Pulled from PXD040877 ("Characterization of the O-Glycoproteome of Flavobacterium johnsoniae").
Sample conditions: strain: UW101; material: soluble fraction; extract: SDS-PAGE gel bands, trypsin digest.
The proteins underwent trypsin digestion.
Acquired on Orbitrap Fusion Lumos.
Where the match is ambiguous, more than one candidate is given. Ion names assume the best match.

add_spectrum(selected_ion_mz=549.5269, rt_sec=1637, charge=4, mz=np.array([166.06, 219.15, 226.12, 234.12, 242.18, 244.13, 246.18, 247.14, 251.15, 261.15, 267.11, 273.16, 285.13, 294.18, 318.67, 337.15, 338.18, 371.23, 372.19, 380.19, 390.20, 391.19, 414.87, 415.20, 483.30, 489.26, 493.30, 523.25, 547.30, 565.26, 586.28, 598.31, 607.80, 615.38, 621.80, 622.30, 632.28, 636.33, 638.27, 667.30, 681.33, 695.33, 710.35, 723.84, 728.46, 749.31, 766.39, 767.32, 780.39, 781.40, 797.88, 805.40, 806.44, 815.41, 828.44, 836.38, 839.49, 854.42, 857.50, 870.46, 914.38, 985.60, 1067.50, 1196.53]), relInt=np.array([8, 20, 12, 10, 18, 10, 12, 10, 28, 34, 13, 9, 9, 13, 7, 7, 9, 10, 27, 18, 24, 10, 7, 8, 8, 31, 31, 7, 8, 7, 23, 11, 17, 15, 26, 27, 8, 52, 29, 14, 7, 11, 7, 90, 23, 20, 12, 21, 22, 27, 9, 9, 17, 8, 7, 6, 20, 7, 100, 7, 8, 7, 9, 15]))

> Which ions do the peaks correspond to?
261.15 y2
390.20 y3
489.26 y4
636.33 y5
318.67 y5++
806.44 y7
251.15 b2
380.19 b3
632.28 b5
586.28 b10++
391.19 b10+++
621.80 b11++
414.87 b11+++
695.33 b12++
723.84 b13++
780.39 b14++
244.13 y2-NH3
372.19 y3-H2O
415.20 b11+++ isotope
622.30 b11++ isotope

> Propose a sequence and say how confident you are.
IHEHDGTRPQAFGIFVENK
ID confidence: 99%

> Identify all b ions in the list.
b2, b3, b5, b10, b11, b12, b13 and b14.

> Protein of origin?
DUF4159 domain-containing protein (Fjoh_4595, A5FB29), residues 149 to 167.